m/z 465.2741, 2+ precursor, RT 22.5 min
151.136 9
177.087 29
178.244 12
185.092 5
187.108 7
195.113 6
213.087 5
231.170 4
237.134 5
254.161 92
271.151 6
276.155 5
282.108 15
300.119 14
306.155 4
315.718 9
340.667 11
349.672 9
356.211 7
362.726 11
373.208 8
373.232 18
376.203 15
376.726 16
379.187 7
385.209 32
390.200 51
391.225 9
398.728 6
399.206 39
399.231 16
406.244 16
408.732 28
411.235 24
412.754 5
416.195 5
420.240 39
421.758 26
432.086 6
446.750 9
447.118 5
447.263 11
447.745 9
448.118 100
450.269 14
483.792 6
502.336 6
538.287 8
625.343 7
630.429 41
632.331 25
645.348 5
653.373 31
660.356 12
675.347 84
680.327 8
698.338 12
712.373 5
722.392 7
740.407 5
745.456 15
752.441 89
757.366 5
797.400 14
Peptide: SPDKRLTL (0.90)
Precursor mass error: -0.6 ppm; Source protein: Forkhead box protein O3 (FOXO3, O43524); Position in protein: 173-180; Protein's organism: Homo sapiens; Order taken from the database: R5-L8
Peak identities: 185.09 = b2, 282.11 = b3-H2O, 300.12 = b3, 315.72 = y5++, 373.23 = y6++, 412.75 = y7-H2O++, 421.76 = y7++, 502.34 = y4, 630.43 = y5, 745.46 = y6
Likely co-fragmented peptide: RPHYGSVL (2+), giving 231.17 = y2, 254.16 = b2, 538.29 = y5, 675.35 = y6, 698.34 = b6, 797.40 = b7

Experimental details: The sample derives from Homo sapiens. Recorded for this sample: material: CD34-enriched hematopoietic progenitor cells from mobilized blood; clinical group: benign (no hematological malignancy); extract: HLA class I peptides (W6/32 immunoaffinity); method: nano-LC-MS/MS, Orbitrap Fusion Lumos, CID, positive. Digestion protocol: none (no protease). Fragmented by CID.